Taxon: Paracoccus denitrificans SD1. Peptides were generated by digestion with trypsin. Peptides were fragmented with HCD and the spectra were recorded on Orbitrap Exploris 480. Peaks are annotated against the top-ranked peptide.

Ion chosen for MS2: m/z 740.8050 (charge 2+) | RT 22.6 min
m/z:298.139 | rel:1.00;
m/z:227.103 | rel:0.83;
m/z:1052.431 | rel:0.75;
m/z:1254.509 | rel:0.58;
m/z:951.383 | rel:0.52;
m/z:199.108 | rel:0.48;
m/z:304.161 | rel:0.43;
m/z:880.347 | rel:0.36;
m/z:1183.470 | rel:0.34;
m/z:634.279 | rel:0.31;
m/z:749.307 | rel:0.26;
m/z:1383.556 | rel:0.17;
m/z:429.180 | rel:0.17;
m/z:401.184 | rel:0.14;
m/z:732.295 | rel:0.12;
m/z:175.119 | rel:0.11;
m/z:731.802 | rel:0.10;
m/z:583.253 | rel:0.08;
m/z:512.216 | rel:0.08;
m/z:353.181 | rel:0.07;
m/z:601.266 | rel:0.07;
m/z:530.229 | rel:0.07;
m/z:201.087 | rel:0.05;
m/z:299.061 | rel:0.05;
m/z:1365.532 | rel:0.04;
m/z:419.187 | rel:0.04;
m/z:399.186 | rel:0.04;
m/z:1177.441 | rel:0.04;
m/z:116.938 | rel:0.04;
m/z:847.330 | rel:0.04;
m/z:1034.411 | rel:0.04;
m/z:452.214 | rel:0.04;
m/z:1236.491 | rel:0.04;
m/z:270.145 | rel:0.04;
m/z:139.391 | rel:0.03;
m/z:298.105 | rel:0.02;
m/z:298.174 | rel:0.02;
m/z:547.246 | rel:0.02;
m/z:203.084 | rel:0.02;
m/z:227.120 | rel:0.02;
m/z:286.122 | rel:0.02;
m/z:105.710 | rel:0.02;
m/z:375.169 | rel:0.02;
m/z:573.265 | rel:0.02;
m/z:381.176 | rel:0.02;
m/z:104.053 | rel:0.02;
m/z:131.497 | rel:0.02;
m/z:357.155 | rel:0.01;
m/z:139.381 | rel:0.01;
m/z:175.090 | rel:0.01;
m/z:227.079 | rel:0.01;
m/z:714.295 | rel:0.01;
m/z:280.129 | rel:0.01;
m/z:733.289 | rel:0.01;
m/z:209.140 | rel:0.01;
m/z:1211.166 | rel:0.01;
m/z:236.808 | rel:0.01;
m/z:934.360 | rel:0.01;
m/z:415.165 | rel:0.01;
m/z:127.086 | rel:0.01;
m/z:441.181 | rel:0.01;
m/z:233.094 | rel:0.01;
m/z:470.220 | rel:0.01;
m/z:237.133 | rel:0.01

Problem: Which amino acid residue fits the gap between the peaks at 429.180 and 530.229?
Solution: Taking the difference yields 101.049, in agreement with threonine (T), residue mass 101.048.

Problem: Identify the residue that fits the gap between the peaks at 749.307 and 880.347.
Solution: The separation is 131.040, consistent with methionine (M) at residue mass 131.040.

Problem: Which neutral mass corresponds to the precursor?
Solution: Neutral mass: 1479.595 Da; formula: (m/z − 1.00728) × 2.

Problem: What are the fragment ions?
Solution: imm(M) 104.05; int AM-CO 175.09; y1 175.12; a2 199.11; int EA 201.09; int AM 203.08; b2 227.10; int MT 233.09; a3 270.15; b3-H2O 280.13; b3 298.14; y2 304.16; int AMTA 375.17; a4 401.18; y3 419.19; b4 429.18; b5-H2O 512.22; b5 530.23; y4 547.25; a6 573.27; b6-H2O 583.25; b6 601.27; y5 634.28; b7-H2O 714.30; p-H2O++ 731.80; y6 749.31; b8 847.33; y7 880.35; b9 934.36; y8 951.38; y9-H2O 1034.41; y9 1052.43; b11 1177.44; y10 1183.47; y11-H2O 1236.49; y11 1254.51; y12-H2O 1365.53; y12 1383.56

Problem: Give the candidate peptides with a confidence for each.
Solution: PEAMTAMDSQDER
Confidence in the match: firm, 99%

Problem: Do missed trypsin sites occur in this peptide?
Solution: None.

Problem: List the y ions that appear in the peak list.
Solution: y1, y2, y3, y4, y5, y6, y7, y8, y9, y10, y11 and y12.

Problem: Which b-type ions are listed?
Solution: b2, b3, b4, b5, b6, b8, b9 and b11.

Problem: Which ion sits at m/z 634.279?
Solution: It is y5 at m/z 634.279: the last 5 residues (SQDER), charge 1+.